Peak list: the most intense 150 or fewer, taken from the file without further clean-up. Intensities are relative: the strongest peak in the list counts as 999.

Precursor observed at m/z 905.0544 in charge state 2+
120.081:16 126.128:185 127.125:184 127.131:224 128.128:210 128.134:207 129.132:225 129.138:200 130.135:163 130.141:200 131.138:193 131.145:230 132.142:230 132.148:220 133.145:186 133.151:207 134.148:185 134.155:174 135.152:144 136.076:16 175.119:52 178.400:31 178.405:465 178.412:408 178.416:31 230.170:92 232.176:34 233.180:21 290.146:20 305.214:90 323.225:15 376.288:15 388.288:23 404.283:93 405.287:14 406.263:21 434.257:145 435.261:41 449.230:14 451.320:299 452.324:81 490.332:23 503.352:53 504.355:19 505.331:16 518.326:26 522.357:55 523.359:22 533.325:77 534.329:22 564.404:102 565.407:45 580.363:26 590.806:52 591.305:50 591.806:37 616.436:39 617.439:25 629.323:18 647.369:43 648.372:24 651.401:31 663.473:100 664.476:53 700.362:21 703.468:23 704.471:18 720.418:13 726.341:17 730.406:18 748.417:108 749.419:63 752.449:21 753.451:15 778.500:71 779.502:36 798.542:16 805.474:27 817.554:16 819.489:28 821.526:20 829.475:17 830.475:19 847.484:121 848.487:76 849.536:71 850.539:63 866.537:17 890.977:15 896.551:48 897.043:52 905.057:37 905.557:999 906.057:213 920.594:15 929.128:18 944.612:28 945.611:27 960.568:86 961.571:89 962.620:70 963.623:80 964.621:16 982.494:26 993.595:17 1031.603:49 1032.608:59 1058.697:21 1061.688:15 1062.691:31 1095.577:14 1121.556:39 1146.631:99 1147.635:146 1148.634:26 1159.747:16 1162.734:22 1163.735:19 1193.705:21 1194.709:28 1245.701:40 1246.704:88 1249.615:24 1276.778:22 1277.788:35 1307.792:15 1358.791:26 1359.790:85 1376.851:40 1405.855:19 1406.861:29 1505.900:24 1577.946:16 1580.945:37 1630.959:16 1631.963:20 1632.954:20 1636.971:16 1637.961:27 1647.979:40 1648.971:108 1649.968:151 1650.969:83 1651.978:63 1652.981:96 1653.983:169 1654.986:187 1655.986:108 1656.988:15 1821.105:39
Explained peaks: 451.320 y1, 564.404 y2, 663.473 y3, 778.500 y4, 849.536 y5, 962.620 y6, 1061.688 y7, 1162.734 y8, 1276.778 y9, 434.257 b1, 533.325 b2, 647.369 b3, 748.417 b4, 847.484 b5, 960.568 b6, 1031.603 b7, 1146.631 b8, 1245.701 b9, 1358.791 b10, 944.612 y6-H2O, 730.406 b4-H2O, 829.475 b5-H2O, 406.263 a1, 505.331 a2, 720.418 a4, 819.489 a5, 905.057 prec++, 305.214 cleaved tag, 126.128 reporter, 127.125 reporter, 127.131 reporter, 128.128 reporter, 128.134 reporter, 129.132 reporter, 129.138 reporter, 130.135 reporter, 130.141 reporter, 131.138 reporter, 131.145 reporter, 132.142 reporter, 132.148 reporter, 133.145 reporter, 133.151 reporter, 134.148 reporter, 134.155 reporter, 135.152 reporter, 435.261 b1 isotope, 452.324 y1 isotope, 534.329 b2 isotope, 565.407 y2 isotope, 648.372 b3 isotope, 664.476 y3 isotope, 749.419 b4 isotope, 779.502 y4 isotope, 848.487 b5 isotope, 850.539 y5 isotope, 945.611 y6-H2O isotope, 961.571 b6 isotope, 963.623 y6 isotope, 964.621 y6 2nd isotope, 1032.608 b7 isotope, 1163.735 y8 isotope
Sequence: [TMTpro]-EVNTVLADVIK[TMTpro]
Conf.: 99%
Close rivals: none in contention
Formula: C69[13C]14H143N15[15N]4O24; Precursor mass error: +2.1 ppm; Explained intensity: 53%; From protein: VPS35 endosomal protein-sorting factor-like (VPS35L, Q7Z3J2); Location: 521-531; Species: Homo sapiens; Order not fixed by the main ion series: none

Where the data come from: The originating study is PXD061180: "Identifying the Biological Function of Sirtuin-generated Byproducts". Species: Homo sapiens. Experimental condition: strain: HCT116; material: cell lysate; extract: soluble fraction after 48-58 °C heat gradient; multiplexed treatments: water control, O-acetyl-ADP-ribose, ADP-ribose, nicotinamide, NAD, AMP (1 mM each). Digestion of the proteins employed trypsin. The instrument in this experiment was Orbitrap Fusion Lumos; ions were fragmented by HCD.